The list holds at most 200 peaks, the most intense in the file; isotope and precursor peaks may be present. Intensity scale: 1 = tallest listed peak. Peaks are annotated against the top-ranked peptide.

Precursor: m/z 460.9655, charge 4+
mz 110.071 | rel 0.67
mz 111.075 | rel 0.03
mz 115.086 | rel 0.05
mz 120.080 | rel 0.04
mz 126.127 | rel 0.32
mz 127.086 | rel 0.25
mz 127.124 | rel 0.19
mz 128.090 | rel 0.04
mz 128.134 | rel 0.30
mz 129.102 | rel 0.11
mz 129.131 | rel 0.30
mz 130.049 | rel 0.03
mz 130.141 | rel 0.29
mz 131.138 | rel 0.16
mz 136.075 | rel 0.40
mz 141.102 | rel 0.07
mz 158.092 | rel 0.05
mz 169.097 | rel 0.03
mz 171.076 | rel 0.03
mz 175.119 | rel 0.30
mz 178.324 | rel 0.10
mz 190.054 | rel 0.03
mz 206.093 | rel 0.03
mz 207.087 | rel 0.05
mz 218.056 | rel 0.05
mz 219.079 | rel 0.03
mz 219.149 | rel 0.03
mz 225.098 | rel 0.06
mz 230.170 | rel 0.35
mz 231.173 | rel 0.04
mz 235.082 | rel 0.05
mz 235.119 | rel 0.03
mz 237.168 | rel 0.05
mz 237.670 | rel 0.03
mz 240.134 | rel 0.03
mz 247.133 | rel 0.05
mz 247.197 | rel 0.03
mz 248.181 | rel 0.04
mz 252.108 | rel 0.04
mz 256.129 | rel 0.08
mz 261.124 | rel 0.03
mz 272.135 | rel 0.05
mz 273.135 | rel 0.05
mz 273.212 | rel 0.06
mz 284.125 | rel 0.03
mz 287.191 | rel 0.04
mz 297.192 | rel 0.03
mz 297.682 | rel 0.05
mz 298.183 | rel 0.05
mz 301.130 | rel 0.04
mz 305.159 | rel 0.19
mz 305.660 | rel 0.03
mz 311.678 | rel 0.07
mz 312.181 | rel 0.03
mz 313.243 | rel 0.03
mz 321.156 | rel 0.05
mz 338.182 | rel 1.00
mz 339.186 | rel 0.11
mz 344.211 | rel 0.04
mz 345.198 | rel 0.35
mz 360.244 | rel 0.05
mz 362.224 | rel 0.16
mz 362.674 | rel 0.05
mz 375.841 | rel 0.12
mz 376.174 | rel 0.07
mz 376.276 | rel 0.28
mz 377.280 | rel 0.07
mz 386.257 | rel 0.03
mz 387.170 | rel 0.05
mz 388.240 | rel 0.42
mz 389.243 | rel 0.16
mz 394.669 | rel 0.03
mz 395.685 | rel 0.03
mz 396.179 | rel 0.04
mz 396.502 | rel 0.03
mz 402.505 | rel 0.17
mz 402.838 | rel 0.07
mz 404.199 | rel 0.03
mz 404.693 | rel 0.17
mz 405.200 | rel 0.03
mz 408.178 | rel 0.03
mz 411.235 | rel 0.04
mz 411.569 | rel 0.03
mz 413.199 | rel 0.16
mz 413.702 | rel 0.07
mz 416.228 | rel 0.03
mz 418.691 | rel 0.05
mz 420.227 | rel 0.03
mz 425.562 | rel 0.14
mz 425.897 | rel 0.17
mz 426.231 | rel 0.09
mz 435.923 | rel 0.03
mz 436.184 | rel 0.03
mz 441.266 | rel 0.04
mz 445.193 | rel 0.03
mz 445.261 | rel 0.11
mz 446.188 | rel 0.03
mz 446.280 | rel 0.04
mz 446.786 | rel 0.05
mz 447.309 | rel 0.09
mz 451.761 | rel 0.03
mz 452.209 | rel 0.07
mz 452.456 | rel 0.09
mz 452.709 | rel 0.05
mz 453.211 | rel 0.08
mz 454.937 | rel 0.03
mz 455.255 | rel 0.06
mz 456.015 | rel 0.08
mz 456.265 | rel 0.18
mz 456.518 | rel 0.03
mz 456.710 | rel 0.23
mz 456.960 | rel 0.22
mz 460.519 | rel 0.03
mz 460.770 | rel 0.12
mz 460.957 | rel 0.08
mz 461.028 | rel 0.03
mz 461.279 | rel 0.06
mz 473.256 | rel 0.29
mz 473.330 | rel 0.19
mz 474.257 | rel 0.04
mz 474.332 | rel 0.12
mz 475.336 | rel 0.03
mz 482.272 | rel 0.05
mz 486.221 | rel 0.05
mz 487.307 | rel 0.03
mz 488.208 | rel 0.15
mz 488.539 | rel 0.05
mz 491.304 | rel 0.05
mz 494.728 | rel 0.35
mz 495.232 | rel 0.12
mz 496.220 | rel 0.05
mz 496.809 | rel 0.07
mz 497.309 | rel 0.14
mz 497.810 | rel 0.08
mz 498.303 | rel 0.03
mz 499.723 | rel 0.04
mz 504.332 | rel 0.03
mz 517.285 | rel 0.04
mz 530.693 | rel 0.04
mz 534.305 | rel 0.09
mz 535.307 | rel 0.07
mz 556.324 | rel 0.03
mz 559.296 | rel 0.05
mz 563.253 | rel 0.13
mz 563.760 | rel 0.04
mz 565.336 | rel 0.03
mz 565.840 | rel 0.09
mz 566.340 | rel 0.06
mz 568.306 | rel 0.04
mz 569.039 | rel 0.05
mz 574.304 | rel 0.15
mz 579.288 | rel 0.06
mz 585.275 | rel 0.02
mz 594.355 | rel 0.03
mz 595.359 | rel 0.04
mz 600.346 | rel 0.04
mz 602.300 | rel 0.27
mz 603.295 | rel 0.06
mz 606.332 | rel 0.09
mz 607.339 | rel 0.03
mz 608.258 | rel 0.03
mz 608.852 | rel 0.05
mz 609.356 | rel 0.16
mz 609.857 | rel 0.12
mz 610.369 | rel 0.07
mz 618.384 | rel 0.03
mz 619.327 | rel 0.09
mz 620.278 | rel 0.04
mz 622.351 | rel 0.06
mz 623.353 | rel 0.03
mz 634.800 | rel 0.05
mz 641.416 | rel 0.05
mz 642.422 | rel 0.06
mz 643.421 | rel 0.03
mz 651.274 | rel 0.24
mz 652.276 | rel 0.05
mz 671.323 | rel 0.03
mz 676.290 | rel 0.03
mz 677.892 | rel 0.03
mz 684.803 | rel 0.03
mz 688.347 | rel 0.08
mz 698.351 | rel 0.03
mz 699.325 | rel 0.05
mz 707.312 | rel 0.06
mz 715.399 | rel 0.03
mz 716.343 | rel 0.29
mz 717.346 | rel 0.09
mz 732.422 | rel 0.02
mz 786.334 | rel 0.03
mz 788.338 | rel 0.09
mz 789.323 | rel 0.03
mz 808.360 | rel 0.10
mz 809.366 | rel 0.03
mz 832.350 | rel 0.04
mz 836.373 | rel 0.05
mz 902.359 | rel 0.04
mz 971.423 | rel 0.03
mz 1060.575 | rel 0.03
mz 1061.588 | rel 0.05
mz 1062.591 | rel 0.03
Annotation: 175.119 [y1+], 338.182 [y2+], 453.211 [y3+], 305.159 [y4++], 362.674 [y5++], 413.199 [y6++], 494.728 [y7++], 563.253 [y8++], 375.841 [y8+++], 620.278 [y9++], 684.803 [y10++], 345.198 [b1+], 473.256 [b2+], 602.300 [b3+], 716.343 [b4+], 158.092 [y1-NH3+], 321.156 [y2-NH3+], 436.184 [y3-NH3+], 707.312 [y5-NH3+], 808.360 [y6-NH3+], 971.423 [y7-NH3+], 676.290 [y10-NH3++], 585.275 [b3-NH3+], 836.373 [b5-NH3+], 418.691 [b5-NH3++], 608.258 [b8-NH3++], 445.261 [a2+], 574.304 [a3+], 688.347 [a4+], 456.710 [parent-NH3++++], 252.108 [internal NH], 272.135 [internal DR], 273.135 [internal HY-CO], 301.130 [internal HY], 488.208 [internal TDRD], 110.071 [immonium H], 136.075 [immonium Y], 230.170 [tag ion], 126.127 [tag reporter], 127.124 [tag reporter], 128.134 [tag reporter], 129.131 [tag reporter], 130.141 [tag reporter], 131.138 [tag reporter], 111.075 [immonium H 13C], 231.173 [tag ion 13C], 305.660 [y4++ 13C], 339.186 [y2+ 13C], 376.174 [y8+++ 13C], 413.702 [y6++ 13C], 456.960 [parent-NH3++++ 13C], 474.257 [b2+ 13C], 495.232 [y7++ 13C], 563.760 [y8++ 13C], 717.346 [b4+ 13C], 809.366 [y6-NH3+ 13C]
Call: [TMT6plex]-DQENHYTDRDYR
Confidence: 99%
Not ruled out: none
Molecular formula: C74[13C]4H114N23[15N]O28; Cleavages seen: 11 of 11; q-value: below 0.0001; Species: Homo sapiens; Neutral mass: 1839.833 Da

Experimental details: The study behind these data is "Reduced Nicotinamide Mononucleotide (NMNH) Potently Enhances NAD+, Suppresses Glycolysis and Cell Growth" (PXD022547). The sample originates from Homo sapiens. Conditions of this sample: material: cultured cells. Proteolysis was carried out with trypsin. Fragmentation: HCD; instrument: Orbitrap Fusion Lumos.